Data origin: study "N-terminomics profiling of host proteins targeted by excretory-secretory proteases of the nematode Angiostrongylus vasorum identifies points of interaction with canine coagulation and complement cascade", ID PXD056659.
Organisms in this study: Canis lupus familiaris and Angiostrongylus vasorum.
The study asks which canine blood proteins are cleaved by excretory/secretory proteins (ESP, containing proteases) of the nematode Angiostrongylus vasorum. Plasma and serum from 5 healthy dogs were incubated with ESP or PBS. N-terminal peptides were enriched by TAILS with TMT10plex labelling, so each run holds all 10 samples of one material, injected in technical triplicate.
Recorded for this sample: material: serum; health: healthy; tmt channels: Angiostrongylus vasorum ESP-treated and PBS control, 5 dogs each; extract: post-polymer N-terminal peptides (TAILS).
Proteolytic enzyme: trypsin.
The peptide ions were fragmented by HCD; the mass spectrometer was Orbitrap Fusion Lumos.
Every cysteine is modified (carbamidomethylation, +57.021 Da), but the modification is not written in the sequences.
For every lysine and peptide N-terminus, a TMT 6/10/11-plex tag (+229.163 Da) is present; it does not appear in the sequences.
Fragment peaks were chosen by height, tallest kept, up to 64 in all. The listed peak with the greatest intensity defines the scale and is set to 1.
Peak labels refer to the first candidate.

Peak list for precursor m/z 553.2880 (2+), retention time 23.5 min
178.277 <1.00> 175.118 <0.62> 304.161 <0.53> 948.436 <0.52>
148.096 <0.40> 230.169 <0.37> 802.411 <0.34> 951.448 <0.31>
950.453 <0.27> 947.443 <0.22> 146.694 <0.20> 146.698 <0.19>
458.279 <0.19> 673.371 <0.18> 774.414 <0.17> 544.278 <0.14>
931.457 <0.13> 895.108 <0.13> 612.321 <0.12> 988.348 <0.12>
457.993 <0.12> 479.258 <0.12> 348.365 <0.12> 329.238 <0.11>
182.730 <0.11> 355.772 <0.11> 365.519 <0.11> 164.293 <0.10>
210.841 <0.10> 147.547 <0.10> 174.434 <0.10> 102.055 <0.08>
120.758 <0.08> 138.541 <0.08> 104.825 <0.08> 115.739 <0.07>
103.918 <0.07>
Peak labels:
m/z 102.055: immonium E
m/z 175.118: y1
m/z 230.169: cleaved tag
m/z 304.161: y2
m/z 329.238: b1
m/z 458.279: b2
m/z 544.278: precursor-H2O(2+)
m/z 673.371: b4
m/z 774.414: a5
m/z 802.411: b5
m/z 931.457: b6
Putative peptide: VETNEER (prob. 95%)
Theoretical neutral mass: 1104.5614 Da | Matched intensity: 37% | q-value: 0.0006 | Measured neutral mass: 1104.561 Da | Termini: one end was not made by the enzyme